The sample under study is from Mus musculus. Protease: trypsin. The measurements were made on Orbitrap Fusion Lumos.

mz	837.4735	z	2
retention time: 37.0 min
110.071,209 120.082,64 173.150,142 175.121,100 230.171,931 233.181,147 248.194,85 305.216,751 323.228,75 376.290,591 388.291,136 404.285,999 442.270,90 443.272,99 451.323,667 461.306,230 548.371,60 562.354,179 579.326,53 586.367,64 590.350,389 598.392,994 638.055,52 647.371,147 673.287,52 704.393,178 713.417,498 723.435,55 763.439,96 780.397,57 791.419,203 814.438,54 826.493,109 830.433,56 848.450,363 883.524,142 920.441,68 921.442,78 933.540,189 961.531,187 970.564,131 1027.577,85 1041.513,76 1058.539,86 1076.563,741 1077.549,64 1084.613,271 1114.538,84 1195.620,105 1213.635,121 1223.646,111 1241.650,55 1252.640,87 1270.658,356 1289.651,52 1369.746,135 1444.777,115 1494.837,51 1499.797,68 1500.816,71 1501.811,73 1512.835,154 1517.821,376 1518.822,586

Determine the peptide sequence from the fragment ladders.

Precursor neutral mass is 1672.932 Da (m/z 837.4735, charge state 2+).

y series read C-terminus first; origin at water plus a proton (19.018):
y1 451.323: +432.305 = K(+304.21)
y2 598.392: +147.069 = F
y3 713.417: +115.025 = D
y4 826.493: +113.076 = L/I
y5 883.524: +57.031 = G
y6 970.564: +87.040 = S
y7 1027.577: +57.013 = G
y8 1084.613: +57.036 = G
y10 1270.658: +186.045 = a gap that may be A + D, or E + G (this step gives no order)
MH+ minus the last y ion: 403.28 = V with the terminal +304.21

b ladder (N-terminus first), start = proton (1.007):
b1 404.285: +403.278 = V with the terminal +304.21
b2 461.306: +57.021 = G
b3 590.350: +129.044 = E
b4 647.371: +57.021 = G
b5 704.393: +57.022 = G
b6 791.419: +87.026 = S
b7 848.450: +57.031 = G
b8 961.531: +113.081 = L/I
b9 1076.563: +115.032 = D
b10 1223.646: +147.083 = F
Difference between MH+ less water and the last b ion: 432.28 = K(+304.21)

Matched to (tmtpro)-VGEGGSGIDFK(tmtpro), 1672.928 Da calc. The ladders do not distinguish L from I.

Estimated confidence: very strong
What each peak is:
120.082: Imm-F
305.216: intact tag
376.290: a1+
404.285: b1+
442.270: y5++
451.323: y1+
461.306: b2+
562.354: a3+
590.350: b3+
598.392: y2+
647.371: b4+
704.393: b5+
713.417: y3+
791.419: b6+
826.493: y4+
830.433: b7-H2O+
848.450: b7+
883.524: y5+
933.540: a8+
961.531: b8+
970.564: y6+
1027.577: y7+
1058.539: b9-H2O+
1076.563: b9+
1084.613: y8+
1195.620: y9-H2O+
1213.635: y9+
1223.646: b10+
1252.640: y10-H2O+
1270.658: y10+